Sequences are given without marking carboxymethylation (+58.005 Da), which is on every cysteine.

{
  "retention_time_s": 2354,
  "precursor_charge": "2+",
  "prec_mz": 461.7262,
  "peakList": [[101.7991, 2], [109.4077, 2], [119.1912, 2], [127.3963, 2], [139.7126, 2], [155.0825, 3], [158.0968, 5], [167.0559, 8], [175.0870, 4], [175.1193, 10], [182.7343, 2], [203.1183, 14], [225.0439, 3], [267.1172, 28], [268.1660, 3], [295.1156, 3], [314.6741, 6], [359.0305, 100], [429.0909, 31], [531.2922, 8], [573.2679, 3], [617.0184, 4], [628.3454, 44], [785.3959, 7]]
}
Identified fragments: y1 (175.1193), a2 (267.1172), b2 (295.1156), y5^2 (314.6741), y4 (531.2922), y5 (628.3454)
Ranking: {"M[+15.9949]FPEQVR": "high, 90%"}
Mods: oxidation on M1
Error: +0.0 ppm
Intensity explained: 33%
Cleavages seen: 3 of 6
Neutral mass: 921.438 Da
Residues the ladder does not order: M1-F2, E4-V6

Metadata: The sample was sourced from Mytilus edulis. The sample was digested using trypsin. Instrument | Orbitrap Fusion.